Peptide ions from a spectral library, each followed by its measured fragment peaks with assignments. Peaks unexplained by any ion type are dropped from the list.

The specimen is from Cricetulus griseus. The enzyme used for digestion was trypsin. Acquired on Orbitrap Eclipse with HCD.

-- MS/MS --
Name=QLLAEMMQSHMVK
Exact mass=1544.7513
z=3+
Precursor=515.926
# mz  RA  Ion
130.086  0.31  y1-NH3+
147.113  0.57  y1+
157.134  0.24  internal-LA-CO
173.092  0.18  internal-AE-CO
185.129  0.30  internal-LA
199.181  0.18  internal-LL-CO
201.087  0.41  internal-AE
214.155  0.48  a2+
224.140  0.22  b2-H2O+
225.124  0.16  b2-NH3+
227.176  0.12  internal-LL
242.150  0.22  b2+
246.182  0.19  y2+
314.172  0.18  internal-LAE
332.128  0.19  internal-AEM
337.224  0.14  b3-H2O+
338.208  0.45  b3-NH3+
356.139  0.11  internal-SHM
377.223  0.25  y3+
408.261  0.17  b4-H2O+
409.245  0.12  b4-NH3+
430.710  0.28  y7++
496.231  0.55  y8++
509.922  0.73  precursor-H2O+++
514.282  0.21  y4+
537.304  0.75  b5-H2O+
551.747  0.50  y9-H2O++
560.752  0.43  y9++
576.271  0.18  b10-H2O++
596.271  1.00  y10++
601.314  0.68  y5+
641.792  0.11  b11-H2O++
652.812  0.39  y11++
668.339  0.85  b6-H2O+
712.347  0.26  y6-NH3+
729.372  0.78  y6+
860.412  0.91  y7+
991.452  0.47  y8+
1120.497  0.19  y9+
ID confidence: confident